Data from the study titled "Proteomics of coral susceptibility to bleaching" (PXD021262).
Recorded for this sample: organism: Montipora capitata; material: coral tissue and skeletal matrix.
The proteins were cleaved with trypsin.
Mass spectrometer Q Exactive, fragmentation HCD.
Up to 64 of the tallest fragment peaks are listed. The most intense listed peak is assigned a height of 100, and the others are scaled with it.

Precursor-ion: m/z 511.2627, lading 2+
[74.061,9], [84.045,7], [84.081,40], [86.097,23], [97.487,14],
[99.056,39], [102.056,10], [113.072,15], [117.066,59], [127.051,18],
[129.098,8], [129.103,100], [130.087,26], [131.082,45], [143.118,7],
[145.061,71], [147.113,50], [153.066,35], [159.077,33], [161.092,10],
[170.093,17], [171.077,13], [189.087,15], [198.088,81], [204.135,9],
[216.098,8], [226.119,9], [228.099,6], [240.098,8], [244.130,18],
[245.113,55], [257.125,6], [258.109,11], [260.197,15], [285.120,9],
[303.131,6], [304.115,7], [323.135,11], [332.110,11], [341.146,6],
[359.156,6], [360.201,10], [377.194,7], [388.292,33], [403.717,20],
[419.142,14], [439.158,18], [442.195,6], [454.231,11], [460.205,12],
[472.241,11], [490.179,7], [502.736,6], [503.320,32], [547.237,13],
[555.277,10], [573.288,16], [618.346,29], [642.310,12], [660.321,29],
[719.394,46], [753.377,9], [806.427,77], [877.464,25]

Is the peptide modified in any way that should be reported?
No modifications to list.

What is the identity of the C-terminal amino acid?
Lysine [K].

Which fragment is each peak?
y1-H2O+ at 129.103, b3-H2O+ at 198.088, y7+ at 806.427, b2+ at 145.061, a2+ at 117.066, y1+ at 147.113, y6+ at 719.394, int SA-CO at 131.082, imm K-NH3 at 84.081, y3+ at 388.292, int SA at 159.077, y4+ at 503.320, y5+ at 618.346, y1-NH3+ at 130.087, y8+ at 877.464, imm L/I at 86.097, y7++ at 403.717, b2-H2O+ at 127.051, int DK at 244.130, int ST at 189.087, y2+ at 260.197, int STDD at 419.142, int ST-H2O at 171.077, int TDDK at 460.205, int DDKL at 472.241, int TDD at 332.110, int ST-CO at 161.092, y6++ at 360.201, imm T at 74.061, b4-H2O+ at 285.120, b3+ at 216.098, int STD at 304.115, b4+ at 303.131, int DDK at 359.156

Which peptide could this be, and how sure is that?
- GSASTDDKLK (99%)

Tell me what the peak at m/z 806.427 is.
Assignment for m/z 806.427: y7+, i.e. the last 7 residues (STDDKLK), charge 1+.

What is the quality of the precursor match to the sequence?
The error is +2.0 ppm, given a calculated m/z of 511.2617.

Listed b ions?
b2, b3 and b4.